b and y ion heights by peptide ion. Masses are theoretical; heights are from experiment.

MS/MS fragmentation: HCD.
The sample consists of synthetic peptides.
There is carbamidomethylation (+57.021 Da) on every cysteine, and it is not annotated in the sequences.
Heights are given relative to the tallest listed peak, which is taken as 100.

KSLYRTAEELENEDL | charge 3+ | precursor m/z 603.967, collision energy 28
132.102=60 (y1)
216.134=2 (b2)
247.129=57 (y2)
329.218=1 (b3)
376.171=2 (y3)
410.737=1 (b7(2+))
475.259=5 (b8(2+))
490.214=1 (y4)
539.780=28 (b9(2+))
596.322=57 (b10(2+))
648.383=3 (b5)
660.843=74 (b11(2+))
717.865=61 (b12(2+))
749.430=1 (b6)
782.386=51 (b13(2+))
820.468=2 (b7)
839.900=100 (b14(2+))
841.399=2 (y14(2+))
949.510=4 (b8)
1078.553=7 (b9)
1191.637=5 (b10)
1320.679=5 (b11)

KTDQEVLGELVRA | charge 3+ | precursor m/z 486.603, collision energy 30
229.658=3 (y4(2+))
230.150=1 (b2)
246.156=7 (y2)
301.643=7 (b5(2+))
322.690=1 (y6(2+))
345.177=2 (b3)
345.224=19 (y3)
351.177=3 (b6(2+))
379.232=5 (y7(2+))
407.719=1 (b7(2+))
458.309=32 (y4)
473.235=5 (b4)
587.351=17 (y5)
602.278=46 (b5)
644.373=100 (y6)
684.878=1 (b12(2+))
701.346=62 (b6)
757.457=34 (y7)
814.430=8 (b7)
871.452=5 (b8)
1000.495=4 (b9)

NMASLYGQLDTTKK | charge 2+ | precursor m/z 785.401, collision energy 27
147.113=15 (y1)
246.091=79 (b2)
275.208=5 (y2)
317.128=51 (b3)
376.255=6 (y3)
404.160=27 (b4)
477.303=14 (y4)
517.244=9 (b5)
527.282=6 (y9(2+))
583.824=5 (y10(2+))
592.330=13 (y5)
627.340=14 (y11(2+))
662.859=52 (y12(2+))
680.307=9 (b6)
705.414=9 (y6)
712.348=3 (b13(2+))
728.379=12 (y13(2+))
737.329=3 (b7)
833.473=9 (y7)
865.387=5 (b8)
890.494=91 (y8)
1053.557=100 (y9)
1093.498=3 (b10)
1166.642=33 (y10)
1253.674=77 (y11)
1324.711=51 (y12)

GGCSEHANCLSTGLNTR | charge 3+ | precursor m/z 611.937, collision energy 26
115.050=2 (b2)
175.119=2 (y1)
275.081=6 (b3)
276.167=2 (y2)
331.185=6 (y6(2+))
350.129=1 (b7(2+))
374.701=3 (y7(2+))
390.210=8 (y3)
407.151=4 (b8(2+))
431.243=1 (y8(2+))
487.166=34 (b9(2+))
491.155=1 (b5)
503.294=9 (y4)
543.708=13 (b10(2+))
560.315=47 (y5)
587.224=9 (b11(2+))
603.798=1 (y11(2+))
628.214=2 (b6)
637.748=1 (b12(2+))
661.363=48 (y6)
666.259=1 (b13(2+))
672.328=2 (y12(2+))
699.252=3 (b7)
736.849=2 (y13(2+))
748.395=100 (y7)
780.365=9 (y14(2+))
813.294=8 (b8)
860.380=3 (y15(2+))
861.479=8 (y8)
973.325=23 (b9)
1021.510=1 (y9)
1086.409=8 (b10)
1173.441=2 (b11)
1331.510=1 (b13)

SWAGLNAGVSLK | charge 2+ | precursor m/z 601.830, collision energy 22
147.113=3 (y1)
260.197=2 (y2)
274.119=73 (b2)
345.156=21 (b3)
347.229=11 (y3)
402.177=5 (b4)
446.297=2 (y4)
465.274=6 (y10(2+))
503.319=6 (y5)
515.261=7 (b5)
558.314=5 (y11(2+))
574.356=6 (y6)
629.304=1 (b6)
688.399=23 (y7)
700.341=2 (b7)
801.483=8 (y8)
856.431=3 (b9)
858.504=52 (y9)
929.541=100 (y10)
1056.547=1 (b11)

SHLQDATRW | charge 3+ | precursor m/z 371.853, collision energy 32
205.097=8 (y1)
225.098=100 (b2)
338.182=55 (b3)
361.198=18 (y2)
462.246=64 (y3)
466.241=9 (b4)
533.283=19 (y4)
581.268=16 (b5)
648.310=11 (y5)

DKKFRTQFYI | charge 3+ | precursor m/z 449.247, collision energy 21
132.102=20 (y1)
244.129=1 (b2)
295.165=5 (y2)
452.754=3 (b7(2+))
519.293=1 (b4)
526.288=37 (b8(2+))
551.806=1 (y8(2+))
607.819=100 (b9(2+))

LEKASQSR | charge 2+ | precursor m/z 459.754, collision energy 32
175.119=41 (y1)
338.690=76 (y6(2+))
403.212=28 (y7(2+))
477.242=51 (y4)
548.279=100 (y5)
676.374=76 (y6)

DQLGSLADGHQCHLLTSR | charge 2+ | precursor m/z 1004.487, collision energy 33
175.119=19 (y1)
244.093=100 (b2)
262.151=18 (y2)
357.177=17 (b3)
363.199=37 (y3)
414.198=7 (b4)
476.283=42 (y4)
501.230=9 (b5)
589.367=24 (y5)
604.801=36 (y10(2+))
614.314=6 (b6)
662.315=17 (y11(2+))
697.833=19 (y12(2+))
726.426=24 (y6)
754.375=18 (y13(2+))
797.891=19 (y14(2+))
826.402=50 (y15(2+))
882.944=33 (y16(2+))
886.456=51 (y7)
946.973=16 (y17(2+))
994.459=9 (b10)
1014.515=41 (y8)
1122.517=8 (b11)
1151.574=18 (y9)
1208.595=85 (y10)
1323.622=51 (y11)
1394.659=50 (y12)
1419.607=8 (b13)
1507.743=5 (y13)
1651.797=7 (y15)

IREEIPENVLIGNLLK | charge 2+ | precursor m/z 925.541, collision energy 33
147.113=55 (y1)
260.197=54 (y2)
373.281=18 (y3)
487.324=11 (y4)
491.254=39 (b8(2+))
528.278=44 (b4)
540.788=100 (b9(2+))
544.345=67 (y5)
597.330=46 (b10(2+))
641.362=92 (b5)
653.872=13 (b11(2+))
657.429=32 (y6)
682.383=17 (b12(2+))
739.404=12 (b13(2+))
770.513=15 (y7)
795.946=45 (b14(2+))
867.457=27 (b7)
981.500=45 (b8)
1080.568=69 (b9)
1193.652=72 (b10)
1209.720=35 (y11)
1306.737=49 (b11)
1363.758=25 (b12)
1477.801=31 (b13)
1590.885=23 (b14)